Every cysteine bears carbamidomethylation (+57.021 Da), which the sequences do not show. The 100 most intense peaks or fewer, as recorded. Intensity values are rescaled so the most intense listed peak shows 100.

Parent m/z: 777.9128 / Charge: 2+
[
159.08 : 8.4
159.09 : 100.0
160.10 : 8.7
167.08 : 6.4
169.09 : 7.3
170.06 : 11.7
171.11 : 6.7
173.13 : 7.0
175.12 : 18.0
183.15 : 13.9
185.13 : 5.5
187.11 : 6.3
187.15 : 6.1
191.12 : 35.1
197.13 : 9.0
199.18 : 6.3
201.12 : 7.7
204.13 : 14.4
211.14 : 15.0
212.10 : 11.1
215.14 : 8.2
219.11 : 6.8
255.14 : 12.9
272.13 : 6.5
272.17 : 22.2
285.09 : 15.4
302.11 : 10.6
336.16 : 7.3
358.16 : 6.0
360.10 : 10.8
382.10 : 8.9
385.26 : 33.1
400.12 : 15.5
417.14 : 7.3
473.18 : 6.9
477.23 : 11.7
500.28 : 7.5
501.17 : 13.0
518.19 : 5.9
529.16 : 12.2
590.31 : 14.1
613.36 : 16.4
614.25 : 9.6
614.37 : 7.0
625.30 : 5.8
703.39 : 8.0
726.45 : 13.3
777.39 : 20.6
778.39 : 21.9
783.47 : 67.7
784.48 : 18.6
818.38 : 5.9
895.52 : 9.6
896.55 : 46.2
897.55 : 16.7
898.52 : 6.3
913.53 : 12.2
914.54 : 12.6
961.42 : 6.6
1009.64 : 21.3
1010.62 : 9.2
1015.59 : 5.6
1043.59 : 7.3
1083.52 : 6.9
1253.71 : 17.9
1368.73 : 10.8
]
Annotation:
  175.12 y1 +R
  272.17 y2 +P
  385.26 y3 +I
  500.28 y4 +D
  613.36 y5 +L
  726.45 y6 +L
  783.47 y7 +G
  896.55 y8 +L
  1009.64 y9 +L
  1253.71 y11 +DE
  1368.73 y12 +D
  302.11 b2 +WD
  417.14 b3 +D
  255.14 y2-NH3
  171.11 internal LG
  183.15 internal IP-CO
  211.14 internal IP
  358.16 internal DEL
  360.10 internal DDE
  473.18 internal DDEL
  159.09 immonium W
  160.10 immonium W iso1
  614.37 y5 iso1
  784.48 y7 iso1
  897.55 y8 iso1
Sequence: WDDELLGLLDIPR
Conf.: 99%
Chemical formula: C71H111N17O22
Mass error: +1.3 ppm
Matched intensity: 55%
Bond coverage: 12 of 12
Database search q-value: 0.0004
Protein match: Glycerol kinase (glpK, Q1LL59)
Position in protein: 205-217
Species: Cupriavidus metallidurans
Observed mass: 1553.811 Da

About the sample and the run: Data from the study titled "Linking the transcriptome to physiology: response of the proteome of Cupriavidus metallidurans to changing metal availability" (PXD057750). The sample derives from Cupriavidus metallidurans CH34. Recorded for this sample: medium: Tris-buffered mineral salt medium with sodium gluconate. Cleavage enzyme: trypsin. Instrument and fragmentation method: Orbitrap Exploris 480, HCD.